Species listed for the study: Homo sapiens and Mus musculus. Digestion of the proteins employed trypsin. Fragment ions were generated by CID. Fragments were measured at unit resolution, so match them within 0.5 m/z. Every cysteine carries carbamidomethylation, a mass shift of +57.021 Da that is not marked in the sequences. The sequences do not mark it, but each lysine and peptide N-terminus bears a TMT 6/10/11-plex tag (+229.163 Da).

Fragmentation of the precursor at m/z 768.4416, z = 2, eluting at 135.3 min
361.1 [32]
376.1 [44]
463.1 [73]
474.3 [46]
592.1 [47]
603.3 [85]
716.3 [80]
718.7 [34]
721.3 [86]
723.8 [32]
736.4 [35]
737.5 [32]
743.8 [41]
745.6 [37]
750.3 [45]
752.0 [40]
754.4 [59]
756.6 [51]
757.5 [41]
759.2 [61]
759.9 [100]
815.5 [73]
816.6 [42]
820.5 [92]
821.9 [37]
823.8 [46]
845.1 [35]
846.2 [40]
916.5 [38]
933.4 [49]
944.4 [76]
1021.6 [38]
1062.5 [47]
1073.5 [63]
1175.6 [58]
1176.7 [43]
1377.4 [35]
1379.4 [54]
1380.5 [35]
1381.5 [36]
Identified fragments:
- 361.1: b(1)
- 376.1: y(1)
- 463.1: y(2)
- 474.3: b(2)
- 592.1: y(3)
- 603.3: b(3)
- 716.3: b(4)
- 721.3: y(4)
- 759.2: precursor-H2O²⁺
- 815.5: b(5)
- 816.6: b(5) M+1
- 820.5: y(5)
- 933.4: y(6)
- 944.4: b(6)
- 1062.5: y(7)
- 1073.5: b(7)
- 1175.6: y(8)
- 1176.7: y(8) M+1
First choice: MLQ(deam)LVEESK, 0.99
Formula: C62[13C]8H120N12[15N]2O21S
Matched intensity: 54%
Backbone bonds with an ion: 8 of 8
Source protein: Synaptosomal-associated protein 25 (SNAP25, P60880)
Measured neutral mass: 1534.869 Da